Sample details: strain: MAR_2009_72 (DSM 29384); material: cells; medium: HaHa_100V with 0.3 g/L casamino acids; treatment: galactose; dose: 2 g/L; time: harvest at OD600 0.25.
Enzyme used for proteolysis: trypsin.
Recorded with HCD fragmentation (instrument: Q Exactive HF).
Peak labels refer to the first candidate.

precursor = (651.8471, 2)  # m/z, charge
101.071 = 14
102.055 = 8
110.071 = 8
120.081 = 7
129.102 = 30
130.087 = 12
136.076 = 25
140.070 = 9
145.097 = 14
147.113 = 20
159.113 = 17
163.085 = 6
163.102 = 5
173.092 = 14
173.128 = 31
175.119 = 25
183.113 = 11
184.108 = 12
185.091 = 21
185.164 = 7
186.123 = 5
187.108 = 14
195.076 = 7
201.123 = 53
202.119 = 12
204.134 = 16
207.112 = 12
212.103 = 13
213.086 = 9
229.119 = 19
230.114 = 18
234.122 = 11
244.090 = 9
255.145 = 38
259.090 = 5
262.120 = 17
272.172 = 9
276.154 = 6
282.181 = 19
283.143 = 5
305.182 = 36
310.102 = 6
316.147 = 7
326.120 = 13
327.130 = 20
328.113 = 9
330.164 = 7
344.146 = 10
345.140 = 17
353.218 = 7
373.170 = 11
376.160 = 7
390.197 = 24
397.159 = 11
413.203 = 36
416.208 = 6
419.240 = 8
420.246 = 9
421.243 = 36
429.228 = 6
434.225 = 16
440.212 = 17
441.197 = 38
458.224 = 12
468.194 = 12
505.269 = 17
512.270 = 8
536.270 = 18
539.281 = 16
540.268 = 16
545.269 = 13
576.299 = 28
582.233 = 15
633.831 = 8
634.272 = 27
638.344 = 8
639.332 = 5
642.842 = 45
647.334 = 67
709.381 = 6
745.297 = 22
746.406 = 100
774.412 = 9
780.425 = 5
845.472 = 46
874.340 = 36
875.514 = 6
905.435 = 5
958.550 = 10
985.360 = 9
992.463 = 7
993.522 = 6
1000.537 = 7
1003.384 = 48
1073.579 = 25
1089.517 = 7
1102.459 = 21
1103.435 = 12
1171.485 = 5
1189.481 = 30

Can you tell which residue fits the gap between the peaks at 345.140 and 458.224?
Peak-to-peak difference 113.084; matches leucine or isoleucine (L/I), residue mass 113.084.

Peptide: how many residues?
It has 13 residues.

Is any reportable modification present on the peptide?
None.

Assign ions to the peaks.
147.113 (y1 +K), 204.134 (y2 +G), 305.182 (y3 +T), 434.225 (y4 +E), 505.269 (y5 +A), 576.299 (y6 +A), 647.334 (y7 +A), 746.406 (y8 +V), 845.472 (y9 +V), 958.550 (y10 +L), 1073.579 (y11 +D), 230.114 (b2 +QT), 345.140 (b3 +D), 458.224 (b4 +L), 129.102 (y1-H2O), 130.087 (y1-NH3), 186.123 (y2-H2O), 187.108 (y2-NH3), 416.208 (y4-H2O), 212.103 (b2-H2O), 213.086 (b2-NH3), 327.130 (b3-H2O), 328.113 (b3-NH3), 440.212 (b4-H2O), 441.197 (b4-NH3), 539.281 (b5-H2O), 540.268 (b5-NH3), 638.344 (b6-H2O), 639.332 (b6-NH3), 709.381 (b7-H2O), 780.425 (b8-H2O), 101.071 (a1), 202.119 (a2), 642.842 (parent-H2O^2), 201.123 (internal-DL-CO), 229.119 (internal-DL), 330.164 (internal-TDL), 373.170 (internal-AAET), 102.055 (immonium E)

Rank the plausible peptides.
QTDLVVAAAETGK (0.99)

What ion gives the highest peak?
You are looking at y8 at m/z 746.406, which corresponds to the last 8 residues (VAAAETGK), charge 1+.